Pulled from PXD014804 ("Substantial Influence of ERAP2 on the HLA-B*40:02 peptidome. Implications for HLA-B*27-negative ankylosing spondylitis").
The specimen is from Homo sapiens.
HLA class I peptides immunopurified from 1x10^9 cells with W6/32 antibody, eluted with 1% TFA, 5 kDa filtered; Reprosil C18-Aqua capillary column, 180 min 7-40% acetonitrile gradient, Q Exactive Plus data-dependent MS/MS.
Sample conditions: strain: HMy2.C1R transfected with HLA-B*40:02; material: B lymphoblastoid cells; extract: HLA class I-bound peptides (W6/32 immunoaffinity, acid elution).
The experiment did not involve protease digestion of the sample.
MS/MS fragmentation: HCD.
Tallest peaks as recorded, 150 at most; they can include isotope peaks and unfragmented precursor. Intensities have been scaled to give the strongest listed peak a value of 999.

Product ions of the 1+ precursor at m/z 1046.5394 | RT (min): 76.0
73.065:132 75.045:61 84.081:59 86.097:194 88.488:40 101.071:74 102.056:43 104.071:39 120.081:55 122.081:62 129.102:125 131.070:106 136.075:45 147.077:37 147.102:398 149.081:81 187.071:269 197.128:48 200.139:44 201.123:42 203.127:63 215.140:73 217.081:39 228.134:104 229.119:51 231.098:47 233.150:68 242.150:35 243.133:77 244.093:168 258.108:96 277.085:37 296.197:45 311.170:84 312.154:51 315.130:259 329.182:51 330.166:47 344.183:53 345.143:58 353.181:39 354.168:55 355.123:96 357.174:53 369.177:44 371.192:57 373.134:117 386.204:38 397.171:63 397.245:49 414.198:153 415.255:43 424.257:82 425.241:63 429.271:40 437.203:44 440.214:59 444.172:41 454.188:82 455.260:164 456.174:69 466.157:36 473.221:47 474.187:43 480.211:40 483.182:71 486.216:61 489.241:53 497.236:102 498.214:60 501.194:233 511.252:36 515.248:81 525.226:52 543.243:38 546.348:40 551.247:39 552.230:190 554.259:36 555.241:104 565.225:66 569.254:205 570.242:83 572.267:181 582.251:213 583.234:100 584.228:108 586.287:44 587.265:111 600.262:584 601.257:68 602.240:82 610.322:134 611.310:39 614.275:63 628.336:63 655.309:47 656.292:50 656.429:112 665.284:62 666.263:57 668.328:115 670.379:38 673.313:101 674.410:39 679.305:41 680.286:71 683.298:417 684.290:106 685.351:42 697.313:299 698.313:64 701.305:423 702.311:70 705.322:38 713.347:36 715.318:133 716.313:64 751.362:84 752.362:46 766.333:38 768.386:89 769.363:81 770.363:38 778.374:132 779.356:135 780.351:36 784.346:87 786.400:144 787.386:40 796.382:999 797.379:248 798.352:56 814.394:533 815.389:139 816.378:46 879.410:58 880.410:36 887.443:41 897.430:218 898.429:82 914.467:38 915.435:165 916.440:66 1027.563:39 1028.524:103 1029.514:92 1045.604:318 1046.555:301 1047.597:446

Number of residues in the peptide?
A total of 10 residues.

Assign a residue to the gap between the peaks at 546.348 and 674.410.
Difference 128.062, in line with glutamine (Q) (residue mass 128.059).

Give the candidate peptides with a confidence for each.
GEGEQVTITL
Confidence: 99%
Could also be: none found

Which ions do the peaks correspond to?
| m/z | ion |
|---|---|
| 233.150 | y2 +TL |
| 546.348 | y5 +VTI |
| 674.410 | y6 +Q |
| 187.071 | b2 +GE |
| 244.093 | b3 +G |
| 373.134 | b4 +E |
| 501.194 | b5 +Q |
| 600.262 | b6 +V |
| 701.305 | b7 +T |
| 814.394 | b8 +I |
| 915.435 | b9 +T |
| 215.140 | y2-H2O |
| 429.271 | y4-H2O |
| 483.182 | b5-H2O |
| 582.251 | b6-H2O |
| 583.234 | b6-NH3 |
| 683.298 | b7-H2O |
| 684.290 | b7-NH3 |
| 796.382 | b8-H2O |
| 897.430 | b9-H2O |
| 345.143 | a4 |
| 572.267 | a6 |
| 673.313 | a7 |
| 786.400 | a8 |
| 887.443 | a9 |
| 1028.524 | precursor-H2O |
| 1029.514 | precursor-NH3 |
| 200.139 | internal QV-CO |
| 201.123 | internal VT |
| 228.134 | internal QV |
| 258.108 | internal EQ |
| 311.170 | internal QVT-H2O |
| 315.130 | internal GEQ |
| 329.182 | internal QVT |
| 357.174 | internal EQV |
| 414.198 | internal GEQV |
| 415.255 | internal VTIT |
| 444.172 | internal EGEQ |
| 86.097 | L/I immonium |
| 101.071 | Q immonium |
| 102.056 | E immonium |
| 702.311 | b7 iso1 |
| 797.379 | b8-H2O iso1 |
| 898.429 | b9-H2O iso1 |
| 916.440 | b9 iso1 |

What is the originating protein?
ELL-associated factor 2 (EAF2, Q96CJ1), residues 54 to 63.